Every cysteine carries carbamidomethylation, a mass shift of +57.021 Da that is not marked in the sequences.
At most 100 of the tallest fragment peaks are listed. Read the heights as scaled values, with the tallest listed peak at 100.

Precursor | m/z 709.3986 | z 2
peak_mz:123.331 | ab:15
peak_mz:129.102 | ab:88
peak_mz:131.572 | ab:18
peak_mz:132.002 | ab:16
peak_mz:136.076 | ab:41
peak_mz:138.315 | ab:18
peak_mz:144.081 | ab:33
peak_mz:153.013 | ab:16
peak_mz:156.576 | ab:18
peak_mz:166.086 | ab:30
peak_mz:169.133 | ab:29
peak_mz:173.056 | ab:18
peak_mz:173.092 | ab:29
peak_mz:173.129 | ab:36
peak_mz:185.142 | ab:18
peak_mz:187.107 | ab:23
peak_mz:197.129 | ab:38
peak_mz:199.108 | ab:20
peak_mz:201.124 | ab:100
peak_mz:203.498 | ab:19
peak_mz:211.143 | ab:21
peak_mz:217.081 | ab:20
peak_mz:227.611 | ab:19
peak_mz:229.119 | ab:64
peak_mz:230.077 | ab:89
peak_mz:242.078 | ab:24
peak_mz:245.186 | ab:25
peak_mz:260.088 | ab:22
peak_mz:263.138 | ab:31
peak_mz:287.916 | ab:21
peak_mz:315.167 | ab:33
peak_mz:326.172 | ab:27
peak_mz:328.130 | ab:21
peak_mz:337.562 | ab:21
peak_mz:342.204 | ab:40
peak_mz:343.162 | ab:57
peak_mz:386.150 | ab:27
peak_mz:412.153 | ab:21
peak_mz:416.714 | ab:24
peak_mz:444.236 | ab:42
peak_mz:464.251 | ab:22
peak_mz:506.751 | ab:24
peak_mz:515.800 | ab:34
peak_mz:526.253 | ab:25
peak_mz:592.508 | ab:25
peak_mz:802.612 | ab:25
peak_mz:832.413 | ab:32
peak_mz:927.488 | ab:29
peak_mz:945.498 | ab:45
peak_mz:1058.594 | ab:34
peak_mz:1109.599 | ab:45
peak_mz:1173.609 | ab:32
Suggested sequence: DGSNTKTKLIDLL
Conf.: 0.99
Mods: none | Elemental formula: C61H108N16O22 | Mass error: +0.2 ppm | Intensity explained: 21% | Bonds covered: 6 of 12 | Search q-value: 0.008 | Species: Caenorhabditis elegans | Measured neutral mass: 1416.783 Da
Fragment assignments:
mz,ion
173.056,b2
242.078,b3-H2O
245.186,y2
260.088,b3
342.204,y3-H2O
416.714,b8 2+
464.251,b9-H2O 2+
832.413,b8
927.488,b9-H2O
945.498,b9
1058.594,b10
1173.609,b11

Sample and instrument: Sample from Caenorhabditis elegans. Sample conditions: strain: syp-4::ha(ie29); gfp::cosa-1(meIs8); genotype: HA-tagged SYP-4, GFP-tagged COSA-1; material: meiotic nuclei from germline; time: young adult (48 hours after L1); medium: peptone-enriched nematode growth medium with E. coli OP50; treatment: bait: anti-HA antibody (SYP-4::HA); extract: anti-HA immunoprecipitation, in-gel digestion. Cleaved with chymotrypsin.